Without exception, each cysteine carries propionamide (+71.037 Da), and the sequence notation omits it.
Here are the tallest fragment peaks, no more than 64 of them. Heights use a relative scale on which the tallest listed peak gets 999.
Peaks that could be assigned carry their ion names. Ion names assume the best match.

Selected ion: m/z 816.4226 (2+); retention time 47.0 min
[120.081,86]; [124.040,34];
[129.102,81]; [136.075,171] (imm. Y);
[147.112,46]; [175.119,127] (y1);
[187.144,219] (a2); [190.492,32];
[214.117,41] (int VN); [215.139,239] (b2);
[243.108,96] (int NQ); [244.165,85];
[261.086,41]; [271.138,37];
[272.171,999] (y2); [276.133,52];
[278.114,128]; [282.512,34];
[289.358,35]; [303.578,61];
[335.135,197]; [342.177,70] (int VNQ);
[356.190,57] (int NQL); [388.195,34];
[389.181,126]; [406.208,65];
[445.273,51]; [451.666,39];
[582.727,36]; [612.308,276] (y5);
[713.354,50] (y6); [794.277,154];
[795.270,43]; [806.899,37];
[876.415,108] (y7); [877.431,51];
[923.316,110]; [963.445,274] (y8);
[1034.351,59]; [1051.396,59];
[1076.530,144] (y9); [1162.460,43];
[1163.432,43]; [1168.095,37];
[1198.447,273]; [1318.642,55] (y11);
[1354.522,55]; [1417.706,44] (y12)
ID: TIVNQLSYTPQDPR, very high, 99%
Modified residues: none; Elemental formula: C71H114N20O24; Calculated monoisotopic mass: 1630.8315 Da; Share of listed intensity explained: 57%; Bonds covered: 9 of 13; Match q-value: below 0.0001; Measured neutral mass: 1630.831 Da; Order not fixed by the main ion series: T1-I2, N4-Q5, P10-D12

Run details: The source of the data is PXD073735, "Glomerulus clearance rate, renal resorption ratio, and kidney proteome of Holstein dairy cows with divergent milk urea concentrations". organism=Bos taurus. Sample details: strain: German Holstein; material: kidney cortex and medulla; medium: total mixed ration, 15% crude protein. Protease used: trypsin. For these measurements the instrument was Q Exactive HF.